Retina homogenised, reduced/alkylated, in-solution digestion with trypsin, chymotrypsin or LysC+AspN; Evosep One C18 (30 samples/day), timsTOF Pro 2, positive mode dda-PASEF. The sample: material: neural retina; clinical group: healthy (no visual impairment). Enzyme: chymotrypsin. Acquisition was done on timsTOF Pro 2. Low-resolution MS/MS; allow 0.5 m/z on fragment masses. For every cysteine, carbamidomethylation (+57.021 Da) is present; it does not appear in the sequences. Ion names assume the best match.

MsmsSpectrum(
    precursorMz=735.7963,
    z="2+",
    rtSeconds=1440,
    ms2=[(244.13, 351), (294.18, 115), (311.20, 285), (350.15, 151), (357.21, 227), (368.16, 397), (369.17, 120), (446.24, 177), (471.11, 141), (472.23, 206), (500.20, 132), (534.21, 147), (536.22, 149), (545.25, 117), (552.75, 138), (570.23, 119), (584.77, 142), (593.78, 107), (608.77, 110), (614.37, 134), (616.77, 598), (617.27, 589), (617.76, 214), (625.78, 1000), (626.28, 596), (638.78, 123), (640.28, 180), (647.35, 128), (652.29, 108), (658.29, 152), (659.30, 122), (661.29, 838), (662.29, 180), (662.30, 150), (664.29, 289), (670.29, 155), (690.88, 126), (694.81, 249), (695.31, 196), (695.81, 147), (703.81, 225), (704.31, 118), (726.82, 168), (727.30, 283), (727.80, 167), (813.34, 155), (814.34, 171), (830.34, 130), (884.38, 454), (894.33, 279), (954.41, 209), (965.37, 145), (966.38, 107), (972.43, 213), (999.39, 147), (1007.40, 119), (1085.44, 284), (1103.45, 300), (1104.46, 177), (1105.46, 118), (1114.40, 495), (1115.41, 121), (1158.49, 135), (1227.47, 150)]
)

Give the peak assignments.
mz,ion
625.78,b11^2
661.29,b12^2
1114.40,y10
884.38,y8
368.16,y3
244.13,b2
1103.45,b10
1085.44,b10-H2O
357.21,b3
972.43,b9
954.41,b9-H2O
472.23,b4
640.28,b6-H2O
1104.46,b10 isotope
726.82,p-H2O^2
813.34,y7
658.29,b6
350.15,y3-H2O
1227.47,y11
999.39,y9
614.37,y11^2
500.20,y9^2
1115.41,y10 isotope
369.17,y3 isotope
570.23,y5 or b5-NH3

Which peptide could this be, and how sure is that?
* ENIDDAKDAMM(ox)AM	0.99

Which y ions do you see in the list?
y3, y7, y8, y9, y10 and y11.

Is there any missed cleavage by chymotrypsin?
No missed sites.

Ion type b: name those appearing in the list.
b2, b3, b4, b6, b9, b10, b11 and b12.